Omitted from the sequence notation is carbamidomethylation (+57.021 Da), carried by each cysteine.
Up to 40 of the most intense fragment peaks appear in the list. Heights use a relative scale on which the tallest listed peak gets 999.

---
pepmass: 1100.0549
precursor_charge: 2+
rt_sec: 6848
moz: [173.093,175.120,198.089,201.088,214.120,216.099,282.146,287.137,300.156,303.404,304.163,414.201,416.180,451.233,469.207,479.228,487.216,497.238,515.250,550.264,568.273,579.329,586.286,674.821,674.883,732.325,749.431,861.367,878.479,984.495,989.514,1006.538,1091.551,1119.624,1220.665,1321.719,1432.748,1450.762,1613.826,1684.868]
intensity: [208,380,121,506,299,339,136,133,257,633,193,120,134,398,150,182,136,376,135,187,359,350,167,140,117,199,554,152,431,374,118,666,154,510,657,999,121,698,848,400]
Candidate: EAVNTAYETTLQEGLKFER
P(correct): 99%
Other possibilities: -
Elemental formula: C96H151N25O34 | Monoisotopic mass: 2198.0855 Da | Share of listed intensity explained: 84% | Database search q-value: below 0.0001 | Organism: Drosophila melanogaster | Observed mass: 2198.095 Da | Residues the ladder does not order: E1-A2, G14-L15
Annotated peaks:
175.120	y1
304.163	y2
451.233	y3
579.329	y4
749.431	y6
878.479	y7
1006.538	y8
1119.624	y9
1220.665	y10
1321.719	y11
1450.762	y12
1613.826	y13
1684.868	y14
201.088	b2
300.156	b3
414.201	b4
515.250	b5
586.286	b6
287.137	y2-17
989.514	y8-17
1432.748	y12-18
282.146	b3-18
497.238	b5-18
568.273	b6-18
732.325	b7-17
861.367	b8-17
173.093	a2
1091.551	prec-17^2
198.089	NT-18 internal
214.120	VN internal
216.099	NT internal

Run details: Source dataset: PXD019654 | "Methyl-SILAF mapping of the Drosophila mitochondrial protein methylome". The sample material stems from Drosophila melanogaster. The sample was digested using trypsin. The peptide ions were fragmented by HCD.